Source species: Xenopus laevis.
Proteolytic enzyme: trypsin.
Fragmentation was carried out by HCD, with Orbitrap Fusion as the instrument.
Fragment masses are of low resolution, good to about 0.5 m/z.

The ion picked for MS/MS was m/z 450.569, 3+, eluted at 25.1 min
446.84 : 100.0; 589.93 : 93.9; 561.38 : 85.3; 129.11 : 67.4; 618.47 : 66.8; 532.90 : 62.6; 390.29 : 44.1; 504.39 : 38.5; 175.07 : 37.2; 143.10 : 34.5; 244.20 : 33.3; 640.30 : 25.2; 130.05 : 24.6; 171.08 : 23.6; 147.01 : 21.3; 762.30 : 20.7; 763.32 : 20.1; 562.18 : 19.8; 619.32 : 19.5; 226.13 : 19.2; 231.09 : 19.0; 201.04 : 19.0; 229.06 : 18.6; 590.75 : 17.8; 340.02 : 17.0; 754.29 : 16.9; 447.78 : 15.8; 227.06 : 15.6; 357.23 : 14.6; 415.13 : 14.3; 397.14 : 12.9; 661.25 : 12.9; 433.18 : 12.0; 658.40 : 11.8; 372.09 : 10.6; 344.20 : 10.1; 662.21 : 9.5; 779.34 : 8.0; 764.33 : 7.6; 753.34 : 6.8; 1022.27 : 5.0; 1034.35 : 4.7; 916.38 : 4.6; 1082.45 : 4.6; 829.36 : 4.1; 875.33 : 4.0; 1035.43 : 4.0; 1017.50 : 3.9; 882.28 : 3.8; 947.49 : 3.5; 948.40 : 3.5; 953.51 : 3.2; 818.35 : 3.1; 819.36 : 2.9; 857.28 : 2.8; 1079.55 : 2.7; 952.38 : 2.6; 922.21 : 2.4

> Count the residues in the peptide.
It has 14 residues.

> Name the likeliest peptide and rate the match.
  GGGGGGDITFVTRR (confidence 99%)

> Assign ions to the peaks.
y7^2 (446.84); y11^2 (589.93); y10^2 (561.38); y12^2 (618.47); y9^2 (532.90); y6^2 (390.29); y8^2 (504.39); y1 (175.07); a4 (201.04); b4 (229.06); y5^2 (340.02); y6 (779.34)

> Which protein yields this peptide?
Myosin-9 (myh9.L, O93522), residues 1924 to 1937.

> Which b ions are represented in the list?
b4.

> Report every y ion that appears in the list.
y1, y5, y6, y7, y8, y9, y10, y11 and y12.

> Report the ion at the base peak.
The signal at m/z 446.84 is annotated y7^2: the last 7 residues (ITFVTRR), charge 2+.